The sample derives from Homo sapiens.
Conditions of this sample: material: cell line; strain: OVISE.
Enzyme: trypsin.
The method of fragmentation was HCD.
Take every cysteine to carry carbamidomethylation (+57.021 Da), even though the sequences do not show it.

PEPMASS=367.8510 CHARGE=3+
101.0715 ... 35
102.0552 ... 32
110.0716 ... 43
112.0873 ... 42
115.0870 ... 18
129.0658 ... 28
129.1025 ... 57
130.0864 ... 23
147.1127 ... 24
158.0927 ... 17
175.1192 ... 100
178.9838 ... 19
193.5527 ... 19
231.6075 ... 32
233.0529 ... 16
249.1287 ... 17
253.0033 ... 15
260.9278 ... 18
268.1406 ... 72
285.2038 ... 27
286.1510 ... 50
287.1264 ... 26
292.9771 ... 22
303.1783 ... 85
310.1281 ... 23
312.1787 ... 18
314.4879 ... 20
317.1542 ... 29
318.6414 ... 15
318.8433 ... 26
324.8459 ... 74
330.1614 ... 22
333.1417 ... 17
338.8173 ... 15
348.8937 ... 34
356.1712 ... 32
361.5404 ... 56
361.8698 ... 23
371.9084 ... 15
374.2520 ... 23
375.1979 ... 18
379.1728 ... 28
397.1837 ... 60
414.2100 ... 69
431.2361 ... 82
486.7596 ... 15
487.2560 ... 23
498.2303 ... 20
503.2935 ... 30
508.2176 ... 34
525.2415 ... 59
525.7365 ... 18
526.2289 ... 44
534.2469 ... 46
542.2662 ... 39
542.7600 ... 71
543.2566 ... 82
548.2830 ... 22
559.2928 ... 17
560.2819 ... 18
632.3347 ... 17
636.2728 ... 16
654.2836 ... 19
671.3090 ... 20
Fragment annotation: y1 = 175.1192, y2 = 303.1783, y3 = 431.2361, y4 = 559.2928, b3 = 414.2100, b4 = 543.2566, b5 = 671.3090, y1-NH3 = 158.0927, y2-NH3 = 286.1510, y4-NH3 = 542.2662, b2-NH3 = 268.1406, b3-NH3 = 397.1837, b4-H2O = 525.2415, b4-NH3 = 526.2289, b5-NH3 = 654.2836, a1 = 101.0715, Imm-E = 102.0552, Imm-R-NH3 = 112.0873
Potential peptides: {"QREEQQQR": "85%"}
Molecular formula: C42H72N18O17
Backbone bonds with an ion: 5 of 7
Neutral mass: 1100.531 Da